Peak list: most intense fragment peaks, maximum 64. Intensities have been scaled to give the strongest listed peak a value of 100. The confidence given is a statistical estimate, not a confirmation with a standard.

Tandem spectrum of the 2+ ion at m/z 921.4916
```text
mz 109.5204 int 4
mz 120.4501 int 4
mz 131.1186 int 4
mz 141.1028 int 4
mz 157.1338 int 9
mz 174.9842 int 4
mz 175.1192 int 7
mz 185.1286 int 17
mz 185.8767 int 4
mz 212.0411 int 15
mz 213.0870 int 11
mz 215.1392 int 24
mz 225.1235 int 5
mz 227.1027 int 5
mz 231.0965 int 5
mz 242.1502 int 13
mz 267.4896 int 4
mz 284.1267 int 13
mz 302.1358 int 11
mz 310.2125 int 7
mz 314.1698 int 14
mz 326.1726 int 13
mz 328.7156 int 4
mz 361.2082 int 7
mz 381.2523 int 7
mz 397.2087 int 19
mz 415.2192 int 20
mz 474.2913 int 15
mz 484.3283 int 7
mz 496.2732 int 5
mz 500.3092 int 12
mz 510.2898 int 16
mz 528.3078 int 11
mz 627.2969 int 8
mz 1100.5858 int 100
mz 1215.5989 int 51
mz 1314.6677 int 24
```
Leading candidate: LAETLVDPETGEILAE[Methyl]K, probability 0.85
Mods: methylation on E16 | Molecular formula: C81H136N18O30 | Precursor mass error: +0.9 ppm | Intensity explained: 78% | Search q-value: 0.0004 | Source protein: DNA-directed RNA polymerase subunit beta (rpoB, P37870) | Species: Bacillus subtilis | Measured neutral mass: 1840.969 Da | Stretches of unproven order: L1-A2, P8-I13, A15-K17
Ion assignments:
```text
mz 109.5204 int 4 id none
mz 120.4501 int 4 id none
mz 131.1186 int 4 id none
mz 141.1028 int 4 id none
mz 157.1338 int 9 id a2
mz 174.9842 int 4 id none
mz 175.1192 int 7 id none
mz 185.1286 int 17 id b2
mz 185.8767 int 4 id none
mz 212.0411 int 15 id none
mz 213.0870 int 11 id internal DP
mz 215.1392 int 24 id internal TL
mz 225.1235 int 5 id none
mz 227.1027 int 5 id internal PE
mz 231.0965 int 5 id internal ET
mz 242.1502 int 13 id none
mz 267.4896 int 4 id none
mz 284.1267 int 13 id internal AET-H2O
mz 302.1358 int 11 id internal AET
mz 310.2125 int 7 id none
mz 314.1698 int 14 id b3
mz 326.1726 int 13 id none
mz 328.7156 int 4 id none
mz 361.2082 int 7 id y3
mz 381.2523 int 7 id none
mz 397.2087 int 19 id b4-H2O
mz 415.2192 int 20 id b4
mz 474.2913 int 15 id y4
mz 484.3283 int 7 id none
mz 496.2732 int 5 id none
mz 500.3092 int 12 id a5
mz 510.2898 int 16 id b5-H2O
mz 528.3078 int 11 id b5
mz 627.2969 int 8 id internal PETGEI
mz 1100.5858 int 100 id y10
mz 1215.5989 int 51 id y11
mz 1314.6677 int 24 id y12
```

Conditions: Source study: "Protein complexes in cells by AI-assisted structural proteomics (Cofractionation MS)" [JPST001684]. The sample was obtained from Bacillus subtilis subsp. subtilis str. 168. Recorded for this sample: strain: 168. Enzyme: trypsin. Mass spectrometer: Q Exactive.